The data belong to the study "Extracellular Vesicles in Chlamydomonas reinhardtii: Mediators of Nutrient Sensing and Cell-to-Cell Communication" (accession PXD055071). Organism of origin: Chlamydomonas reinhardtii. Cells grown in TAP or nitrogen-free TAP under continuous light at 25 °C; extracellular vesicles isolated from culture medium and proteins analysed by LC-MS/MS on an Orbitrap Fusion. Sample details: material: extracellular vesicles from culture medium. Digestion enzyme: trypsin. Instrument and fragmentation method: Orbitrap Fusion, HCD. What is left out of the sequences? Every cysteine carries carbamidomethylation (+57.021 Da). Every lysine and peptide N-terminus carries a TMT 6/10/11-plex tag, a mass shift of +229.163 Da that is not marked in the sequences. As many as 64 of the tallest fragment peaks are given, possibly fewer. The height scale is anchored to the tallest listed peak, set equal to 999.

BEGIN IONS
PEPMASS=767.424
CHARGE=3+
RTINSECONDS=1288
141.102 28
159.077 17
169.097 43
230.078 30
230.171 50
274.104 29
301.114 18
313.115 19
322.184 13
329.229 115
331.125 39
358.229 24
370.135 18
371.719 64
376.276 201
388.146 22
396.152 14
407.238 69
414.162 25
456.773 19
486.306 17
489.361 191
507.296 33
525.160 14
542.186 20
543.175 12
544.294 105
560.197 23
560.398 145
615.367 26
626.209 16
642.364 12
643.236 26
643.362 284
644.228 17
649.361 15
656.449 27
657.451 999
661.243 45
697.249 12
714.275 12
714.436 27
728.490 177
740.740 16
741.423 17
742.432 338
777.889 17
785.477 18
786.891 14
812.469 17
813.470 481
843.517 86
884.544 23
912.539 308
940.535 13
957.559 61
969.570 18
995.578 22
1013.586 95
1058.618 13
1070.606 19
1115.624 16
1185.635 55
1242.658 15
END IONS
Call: QGEVVAVTGDGTNDAPALK
Probability correct: 99%
Lower-ranked matches: n/a
Modified residues: only the fixed ones
Bonds covered: 17 of 18
From protein: Calcium-transporting ATPase (CHLRE_02g145100v5, A0A2K3E3U6)
Residues: 674-692
Labelled peaks: int. AP-CO (141.102) | int. TG (159.077) | int. AP (169.097) | int. ND (230.078) | intact tag (230.171) | int. TGD (274.104) | int. NDA (301.114) | int. TND-H2O (313.115) | y4++ (329.229) | int. TND (331.125) | b1+ (358.229) | y1+ (376.276) | int. DGTN (388.146) | y2+ (489.361) | b3+ (544.294) | y3+ (560.398) | a4+ (615.367) | b4+ (643.362) | y4+ (657.451) | a5+ (714.436) | y5+ (728.490) | b5+ (742.432) | a6+ (785.477) | b6+ (813.470) | y6+ (843.517) | a7+ (884.544) | b7+ (912.539) | y7-NH3+ (940.535) | y7+ (957.559) | b8-H2O+ (995.578) | b8+ (1013.586) | b9+ (1070.606) | y9+ (1115.624) | b10+ (1185.635) | b11+ (1242.658)